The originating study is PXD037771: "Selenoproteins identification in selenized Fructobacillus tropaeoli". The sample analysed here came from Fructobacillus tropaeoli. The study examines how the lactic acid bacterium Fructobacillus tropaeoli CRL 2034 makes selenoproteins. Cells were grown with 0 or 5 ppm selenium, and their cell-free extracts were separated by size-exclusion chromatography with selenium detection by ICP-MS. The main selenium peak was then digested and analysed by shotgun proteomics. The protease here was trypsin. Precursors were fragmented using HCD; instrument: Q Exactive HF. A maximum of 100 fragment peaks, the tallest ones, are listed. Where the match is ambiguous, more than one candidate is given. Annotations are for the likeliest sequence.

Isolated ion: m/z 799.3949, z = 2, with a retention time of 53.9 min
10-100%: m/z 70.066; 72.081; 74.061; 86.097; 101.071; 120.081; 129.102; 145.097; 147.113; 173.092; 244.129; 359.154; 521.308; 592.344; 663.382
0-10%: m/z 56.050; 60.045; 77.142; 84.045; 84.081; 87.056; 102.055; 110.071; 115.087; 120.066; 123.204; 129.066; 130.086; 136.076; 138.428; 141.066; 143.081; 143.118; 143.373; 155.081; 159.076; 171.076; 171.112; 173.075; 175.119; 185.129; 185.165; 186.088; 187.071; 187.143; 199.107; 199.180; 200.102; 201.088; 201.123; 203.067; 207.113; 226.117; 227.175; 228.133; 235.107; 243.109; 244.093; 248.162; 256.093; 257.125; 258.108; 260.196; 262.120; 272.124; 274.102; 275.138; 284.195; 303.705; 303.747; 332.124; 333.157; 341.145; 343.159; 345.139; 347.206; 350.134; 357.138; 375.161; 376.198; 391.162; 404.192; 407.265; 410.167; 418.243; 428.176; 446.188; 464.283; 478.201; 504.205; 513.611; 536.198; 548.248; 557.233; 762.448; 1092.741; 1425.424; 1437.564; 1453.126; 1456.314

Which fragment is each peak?
60.045 (Imm-S) | 72.081 (Imm-V) | 74.061 (a1) | 84.045 (Imm-Q-NH3) | 84.081 (Imm-K-NH3) | 86.097 (Imm-L/I) | 101.071 (Imm-Q) | 115.087 (internal AA-CO) | 120.081 (Imm-F) | 129.066 (internal AG) | 129.102 (y1-H2O) | 130.086 (y1-NH3) | 143.081 (internal AA) | 143.118 (internal VA-CO) | 145.097 (a2) | 147.113 (y1) | 155.081 (b2-H2O) | 159.076 (internal AD-CO) | 171.112 (internal VA) | 173.092 (b2) | 186.088 (internal AGG) | 187.071 (internal AD) | 200.102 (internal AAG) | 203.067 (internal DS) | 207.113 (internal SF-CO) | 226.117 (b3-H2O) | 228.133 (internal QV) | 235.107 (internal SF) | 244.093 (internal DQ) | 244.129 (b3) | 256.093 (internal ADS-H2O) | 257.125 (internal AAGG) | 258.108 (internal AAD) | 260.196 (y2) | 262.120 (internal GGF) | 274.102 (internal ADS) | 332.124 (internal DSF-H2O) | 333.157 (internal AGGF) | 341.145 (b4-H2O) | 343.159 (internal DQV) | 345.139 (internal AADS) | 350.134 (internal DSF) | 359.154 (b4) | 391.162 (internal FDQ) | 407.265 (y3) | 428.176 (b5-H2O) | 446.188 (b5) | 464.283 (y4) | 521.308 (y5) | 592.344 (y6) | 663.382 (y7) | 762.448 (y8)

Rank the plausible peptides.
TAADSFDQVAAGGFIK
Certainty: very strong, 99%
Close rivals: n/a

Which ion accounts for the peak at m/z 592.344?
Ion: y6. m/z: 592.344. Corresponds to the last 6 residues (AGGFIK), charge 1+.